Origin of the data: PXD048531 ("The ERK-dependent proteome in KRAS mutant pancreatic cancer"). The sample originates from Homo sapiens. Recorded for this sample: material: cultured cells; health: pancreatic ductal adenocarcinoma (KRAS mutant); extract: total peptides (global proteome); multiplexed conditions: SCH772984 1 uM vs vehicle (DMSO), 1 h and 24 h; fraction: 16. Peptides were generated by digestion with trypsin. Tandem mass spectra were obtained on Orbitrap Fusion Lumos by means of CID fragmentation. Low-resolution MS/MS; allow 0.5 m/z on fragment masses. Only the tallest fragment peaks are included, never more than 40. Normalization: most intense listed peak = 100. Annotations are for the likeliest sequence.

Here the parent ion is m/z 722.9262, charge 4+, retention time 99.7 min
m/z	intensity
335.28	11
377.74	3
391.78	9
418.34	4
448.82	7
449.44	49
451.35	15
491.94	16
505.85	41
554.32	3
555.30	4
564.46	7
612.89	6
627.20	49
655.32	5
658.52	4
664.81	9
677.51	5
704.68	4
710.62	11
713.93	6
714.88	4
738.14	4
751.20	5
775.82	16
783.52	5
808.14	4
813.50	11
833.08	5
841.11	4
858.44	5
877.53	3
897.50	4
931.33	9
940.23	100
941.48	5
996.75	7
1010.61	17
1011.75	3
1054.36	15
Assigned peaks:
  335.28 b3²⁺
  391.78 b4²⁺
  418.34 b1
  449.44 b5²⁺
  451.35 y1
  505.85 b6²⁺
  554.32 b7²⁺
  555.30 b2
  564.46 y2
  612.89 y8²⁺
  627.20 y14³⁺
  664.81 y15³⁺
  677.51 y3
  710.62 b10-H2O²⁺
  775.82 b18³⁺
  783.52 b11²⁺
  813.50 b19³⁺
  833.08 b12²⁺
  841.11 y12²⁺
  877.53 y5
  897.50 b5
  931.33 y14-H2O²⁺
  940.23 y14²⁺
  996.75 y15²⁺
  1010.61 b6
  1011.75 b6+i
  1054.36 y16²⁺
First choice: (+304.21)-IHNIDIPTTQQVPHIEALLK(+304.21)
Assignment confidence: firm, 99%
Theoretical neutral mass: 2887.6781 Da | Precursor mass error: -0.8 ppm | Bonds covered: 14 of 19 | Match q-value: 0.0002 | From protein: Structural maintenance of chromosomes flexible hinge domain-containing protein 1 (SMCHD1, A6NHR9) | Protein positions: 1674-1693 | Protein's organism: Homo sapiens | Neutral mass: 2887.676 Da | Order not shown by the fragments: T9-Q11, P13-I15, E16-A17